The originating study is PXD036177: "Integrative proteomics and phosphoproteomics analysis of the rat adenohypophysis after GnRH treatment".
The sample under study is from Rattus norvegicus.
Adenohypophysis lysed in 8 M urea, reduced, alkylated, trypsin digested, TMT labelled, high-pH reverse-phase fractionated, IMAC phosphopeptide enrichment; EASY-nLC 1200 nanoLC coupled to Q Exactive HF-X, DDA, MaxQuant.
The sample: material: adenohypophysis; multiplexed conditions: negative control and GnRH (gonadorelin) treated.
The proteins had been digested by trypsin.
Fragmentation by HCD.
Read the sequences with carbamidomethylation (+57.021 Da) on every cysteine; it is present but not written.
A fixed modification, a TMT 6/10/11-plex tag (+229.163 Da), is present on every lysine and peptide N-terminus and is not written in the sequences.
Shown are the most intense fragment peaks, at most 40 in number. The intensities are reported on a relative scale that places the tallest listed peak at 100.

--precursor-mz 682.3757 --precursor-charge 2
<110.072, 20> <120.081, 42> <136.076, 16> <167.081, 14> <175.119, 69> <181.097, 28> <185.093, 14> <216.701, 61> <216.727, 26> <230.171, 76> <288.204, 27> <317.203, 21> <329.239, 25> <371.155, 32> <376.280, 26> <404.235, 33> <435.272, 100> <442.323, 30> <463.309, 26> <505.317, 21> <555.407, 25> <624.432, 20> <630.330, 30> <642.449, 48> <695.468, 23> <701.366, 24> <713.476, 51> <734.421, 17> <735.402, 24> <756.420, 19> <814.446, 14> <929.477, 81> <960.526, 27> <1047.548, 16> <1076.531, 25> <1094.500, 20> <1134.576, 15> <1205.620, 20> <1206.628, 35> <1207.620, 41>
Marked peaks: y1 +R = 175.119, y2 +I = 288.204, y3 +F = 435.272, y6 +ALD = 734.421, y8 +PE = 960.526, y9 +S = 1047.548, b1 +S = 317.203, b2 +S = 404.235, b4 +PE = 630.330, b5 +A = 701.366, b6 +L = 814.446, b7 +D = 929.477, int SP-H2O = 167.081, int SP = 185.093, Imm-F = 120.081, intact tag = 230.171
Peptide candidates:
1. SSPEALDFIR - near certain, 99%
Modifications: only the fixed ones
Molecular formula: C58[13C]4H99N14[15N]O19
Calculated mass: 1362.7346 Da
Protein's organism: Rattus norvegicus
Precursor neutral mass: 1362.737 Da
Residues the ladder does not order: P3-E4